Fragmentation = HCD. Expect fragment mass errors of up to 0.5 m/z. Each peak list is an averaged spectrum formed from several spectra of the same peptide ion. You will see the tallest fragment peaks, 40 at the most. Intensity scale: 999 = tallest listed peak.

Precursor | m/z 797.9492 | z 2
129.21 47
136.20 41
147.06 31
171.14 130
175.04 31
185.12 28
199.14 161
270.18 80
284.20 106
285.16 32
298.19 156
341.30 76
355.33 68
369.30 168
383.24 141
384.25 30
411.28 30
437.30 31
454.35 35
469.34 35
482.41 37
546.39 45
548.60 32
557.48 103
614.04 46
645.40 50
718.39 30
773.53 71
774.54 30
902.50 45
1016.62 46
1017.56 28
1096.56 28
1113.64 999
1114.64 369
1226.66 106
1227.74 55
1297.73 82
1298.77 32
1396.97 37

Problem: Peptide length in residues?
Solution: 16 residues.

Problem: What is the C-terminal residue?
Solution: Arginine (R)

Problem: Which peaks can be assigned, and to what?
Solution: 175.04 (y_1) | 546.39 (y_6) | 645.40 (y_7) | 773.53 (y_8) | 902.50 (y_9) | 1016.62 (y_10) | 1113.64 (y_11) | 557.48 (y_11++) | 1226.66 (y_12) | 614.04 (y_12++) | 1297.73 (y_13) | 199.14 (b_2) | 298.19 (b_3) | 369.30 (b_4) | 482.41 (b_5) | 1096.56 (y_11-NH3) | 171.14 (a_2) | 270.18 (a_3) | 341.30 (a_4) | 454.35 (a_5) | 774.54 (y_8 M+1) | 1017.56 (y_10 M+1) | 1114.64 (y_11 M+1) | 1227.74 (y_12 M+1) | 1298.77 (y_13 M+1)

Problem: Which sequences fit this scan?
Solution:
1. VVVALPNEQVAAAASR, very high

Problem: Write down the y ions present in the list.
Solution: y1, y6, y7, y8, y9, y10, y11, y12 and y13.

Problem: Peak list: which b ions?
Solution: b2, b3, b4 and b5.

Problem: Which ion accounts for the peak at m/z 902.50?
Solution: m/z 902.50: y_9, the last 9 residues (EQVAAAASR), charge 1+.